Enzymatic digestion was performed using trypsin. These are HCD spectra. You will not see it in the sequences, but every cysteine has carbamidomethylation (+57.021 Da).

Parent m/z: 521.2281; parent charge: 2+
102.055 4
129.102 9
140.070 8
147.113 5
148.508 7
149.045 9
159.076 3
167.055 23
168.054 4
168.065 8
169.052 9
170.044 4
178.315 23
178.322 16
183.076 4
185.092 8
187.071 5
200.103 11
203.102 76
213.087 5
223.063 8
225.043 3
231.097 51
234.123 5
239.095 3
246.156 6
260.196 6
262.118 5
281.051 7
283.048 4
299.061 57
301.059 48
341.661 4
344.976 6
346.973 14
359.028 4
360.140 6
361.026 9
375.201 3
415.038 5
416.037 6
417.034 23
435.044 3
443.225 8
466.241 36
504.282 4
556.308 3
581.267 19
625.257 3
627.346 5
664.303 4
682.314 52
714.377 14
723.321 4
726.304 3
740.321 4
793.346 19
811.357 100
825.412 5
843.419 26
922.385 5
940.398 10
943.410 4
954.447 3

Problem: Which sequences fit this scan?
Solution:
1. TEESEQYR (secure, 99%)

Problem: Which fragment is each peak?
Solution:
466.241	y3
682.314	y5
341.661	y5++
811.357	y6
940.398	y7
231.097	b2
360.140	b3
664.303	y5-H2O
793.346	y6-H2O
922.385	y7-H2O
213.087	b2-H2O
203.102	a2
102.055	immonium E

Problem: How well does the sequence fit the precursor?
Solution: Expected m/z 521.2278; deviation +0.6 ppm.

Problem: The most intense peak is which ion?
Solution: m/z: 811.357 | Ion: y6 | Description: the last 6 residues (ESEQYR), charge 1+